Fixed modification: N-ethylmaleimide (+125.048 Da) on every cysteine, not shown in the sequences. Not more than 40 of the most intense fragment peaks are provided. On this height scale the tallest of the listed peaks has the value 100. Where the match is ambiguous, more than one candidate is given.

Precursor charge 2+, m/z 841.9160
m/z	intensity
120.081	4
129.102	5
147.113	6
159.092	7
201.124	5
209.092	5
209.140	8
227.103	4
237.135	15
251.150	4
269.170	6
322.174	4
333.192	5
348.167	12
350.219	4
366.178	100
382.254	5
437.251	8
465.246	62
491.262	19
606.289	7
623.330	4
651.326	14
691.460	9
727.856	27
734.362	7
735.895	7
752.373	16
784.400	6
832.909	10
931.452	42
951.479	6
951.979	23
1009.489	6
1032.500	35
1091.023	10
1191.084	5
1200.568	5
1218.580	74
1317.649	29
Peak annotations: [(147.11, "y1"), (333.19, "y2"), (491.26, "y4"), (606.29, "y5"), (931.45, "y8"), (1032.50, "y9"), (1218.58, "y10"), (1317.65, "y11"), (727.86, "y12 2+"), (784.40, "y13 2+"), (366.18, "b3"), (465.25, "b4"), (651.33, "b5"), (752.37, "b6"), (129.10, "y1-H2O"), (1200.57, "y10-H2O"), (348.17, "b3-H2O"), (734.36, "b6-H2O"), (201.12, "a2"), (437.25, "a4"), (623.33, "a5"), (832.91, "precursor-H2O 2+"), (209.14, "internal HV-CO"), (237.14, "internal HV"), (251.15, "internal IH"), (350.22, "internal IHV"), (159.09, "imm W")]
What it could be:
#1 DIHVWTPVEDGTWK 99%
Formula: C78H111N19O23
Precursor error: +4.4 ppm
Share of listed intensity explained: 85%
Cleavages seen: 10 of 13
Protein match: Glutamate-rich WD repeat-containing protein 1 (l(2)09851, Q8SYL1)
Location: 246-259
Observed mass: 1681.817 Da
Residues whose order the peaks leave open: P7-E9, G11-T12

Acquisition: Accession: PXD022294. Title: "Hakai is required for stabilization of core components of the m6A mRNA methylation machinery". Sampled organism(s): Drosophila melanogaster. Recorded for this sample: strain: S2R+; material: cells; silac mix: Hakai knockdown (heavy) vs lacZ control knockdown (light), forward. Digestion of the proteins employed trypsin. Measured on Q Exactive Plus (HCD).